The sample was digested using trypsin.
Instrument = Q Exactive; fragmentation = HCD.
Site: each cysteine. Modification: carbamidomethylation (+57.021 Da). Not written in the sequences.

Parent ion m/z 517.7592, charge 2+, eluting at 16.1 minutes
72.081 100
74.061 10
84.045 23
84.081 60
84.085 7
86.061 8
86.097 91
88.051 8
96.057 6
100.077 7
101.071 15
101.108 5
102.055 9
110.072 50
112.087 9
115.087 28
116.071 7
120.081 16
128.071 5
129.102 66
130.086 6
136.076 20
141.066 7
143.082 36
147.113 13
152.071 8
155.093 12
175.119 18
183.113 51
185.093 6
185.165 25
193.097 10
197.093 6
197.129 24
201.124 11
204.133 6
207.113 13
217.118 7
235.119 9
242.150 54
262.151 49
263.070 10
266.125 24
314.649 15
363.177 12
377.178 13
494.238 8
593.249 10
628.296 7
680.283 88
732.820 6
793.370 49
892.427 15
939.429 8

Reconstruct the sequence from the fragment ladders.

In neutral form, the 2+ precursor at m/z 517.7592 has a mass of 1033.504 Da.

y fragments, read from the C-terminus, starting with one water and one proton (19.018):
y1 175.119: +156.101 = R
y2 262.151: +87.032 = S
y3 377.178: +115.027 = D
y5 593.249: +216.071 = tentatively D + T, or E + S, order unknown
y6 680.283: +87.034 = S
y7 793.370: +113.087 = L/I
y8 892.427: +99.057 = V
Subtract the last y ion from the whole peptide (MH+): 142.08 = perhaps A + A

b fragments, read from the N-terminus, starting with one proton (1.007):
b2 143.082: +142.075 = perhaps A + A
b3 242.150: +99.068 = V

Together the steps give [gap 142.075]VLS[gap 216.071]DSR, with each open stretch written as its mass. Mass does not tell L from I, so L stands for either.

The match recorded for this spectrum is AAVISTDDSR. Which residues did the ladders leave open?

Gap 142.075 -> AA (142.074)
Gap 216.071 -> TD (216.075)
Its calculated mass is 1033.504 Da, and the precursor gives 1033.504.

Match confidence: 0.99
Peak identities: 175.119 -> y1 | 262.151 -> y2 | 377.178 -> y3 | 593.249 -> y5 | 680.283 -> y6 | 793.370 -> y7 | 892.427 -> y8 | 143.082 -> b2 | 242.150 -> b3 | 115.087 -> a2 | 183.113 -> IS-H2O internal | 201.124 -> IS internal | 72.081 -> immonium V | 74.061 -> immonium T | 86.097 -> immonium L/I | 112.087 -> immonium R-NH3